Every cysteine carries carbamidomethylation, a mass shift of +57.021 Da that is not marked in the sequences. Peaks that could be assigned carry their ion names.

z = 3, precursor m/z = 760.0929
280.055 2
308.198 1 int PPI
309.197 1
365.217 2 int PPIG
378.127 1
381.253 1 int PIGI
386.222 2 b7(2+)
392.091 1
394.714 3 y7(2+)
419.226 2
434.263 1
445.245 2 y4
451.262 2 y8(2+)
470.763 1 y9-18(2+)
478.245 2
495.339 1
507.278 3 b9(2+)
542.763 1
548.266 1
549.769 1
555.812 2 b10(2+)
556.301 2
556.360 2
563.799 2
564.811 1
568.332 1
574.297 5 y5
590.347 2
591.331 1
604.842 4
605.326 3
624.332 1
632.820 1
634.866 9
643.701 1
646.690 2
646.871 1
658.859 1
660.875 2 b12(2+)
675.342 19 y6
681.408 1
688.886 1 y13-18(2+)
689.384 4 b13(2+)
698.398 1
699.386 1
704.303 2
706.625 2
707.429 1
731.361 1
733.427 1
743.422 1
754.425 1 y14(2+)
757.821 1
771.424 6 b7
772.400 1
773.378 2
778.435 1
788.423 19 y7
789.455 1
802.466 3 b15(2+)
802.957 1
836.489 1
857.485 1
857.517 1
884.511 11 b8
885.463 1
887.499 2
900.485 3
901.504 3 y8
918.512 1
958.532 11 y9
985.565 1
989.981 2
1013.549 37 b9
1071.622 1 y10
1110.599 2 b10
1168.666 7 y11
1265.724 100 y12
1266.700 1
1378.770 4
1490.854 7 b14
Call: KITEADLIEPPIGIITENGVR - 50% or KITEADLIEPPIGLITENGVR - 50%
Measured neutral mass: 2277.257 Da

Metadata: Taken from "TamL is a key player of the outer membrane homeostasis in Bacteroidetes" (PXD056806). The specimen is from Flavobacterium johnsoniae. Peptides were produced with trypsin as the protease. The measurements were made on timsTOF Pro.